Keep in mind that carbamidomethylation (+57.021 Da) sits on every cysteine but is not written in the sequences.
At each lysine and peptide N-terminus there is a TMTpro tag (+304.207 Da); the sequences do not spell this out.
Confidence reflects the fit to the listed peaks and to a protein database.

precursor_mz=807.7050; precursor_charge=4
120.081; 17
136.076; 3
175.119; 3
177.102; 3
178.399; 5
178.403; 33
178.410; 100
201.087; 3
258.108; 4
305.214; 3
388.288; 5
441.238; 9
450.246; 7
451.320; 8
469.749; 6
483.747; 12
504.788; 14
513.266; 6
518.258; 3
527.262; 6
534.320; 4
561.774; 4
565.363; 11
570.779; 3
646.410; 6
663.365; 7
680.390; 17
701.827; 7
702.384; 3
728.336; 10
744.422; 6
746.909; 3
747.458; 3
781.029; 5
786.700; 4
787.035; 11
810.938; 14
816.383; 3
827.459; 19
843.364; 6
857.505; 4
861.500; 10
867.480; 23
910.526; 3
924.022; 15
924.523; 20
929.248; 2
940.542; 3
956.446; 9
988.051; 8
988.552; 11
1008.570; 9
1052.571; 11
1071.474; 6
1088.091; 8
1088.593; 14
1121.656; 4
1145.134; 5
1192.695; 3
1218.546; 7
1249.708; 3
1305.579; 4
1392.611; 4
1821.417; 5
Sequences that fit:
1. PNLDLLEQQHQLIQEALIFDNK [0.99]
Molecular formula: C133[13C]14H237N33[15N]4O43 | Calculated mass: 3226.7847 Da | Precursor mass error: +1.9 ppm | Explained intensity: 38% | Bonds covered: 14 of 21 | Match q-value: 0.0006 | From protein: Alpha-actinin-4 (ACTN4, O43707) | Location: 702-723 | Species: Homo sapiens | Measured neutral mass: 3226.791 Da
Ions assigned: 867.480 = b12++, 924.523 = b13++ isotope, 827.459 = y4+, 120.081 = F immonium, 680.390 = y3+, 924.022 = b13++, 810.938 = b11++, 1088.593 = b16++ isotope, 1052.571 = b15++, 565.363 = y2+, 988.552 = b14++ isotope, 1088.091 = b16++, 451.320 = y1+, 988.051 = b14++, 663.365 = y3-NH3+, 744.422 = b4+, 857.505 = b5+, 305.214 = whole tag, 940.542 = y5+, 746.909 = b10++

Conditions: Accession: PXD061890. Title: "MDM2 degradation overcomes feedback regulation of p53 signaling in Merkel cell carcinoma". Origin (species): Homo sapiens. Proteins were digested with trypsin. Tandem mass spectra were obtained on Orbitrap Fusion Lumos by means of HCD fragmentation.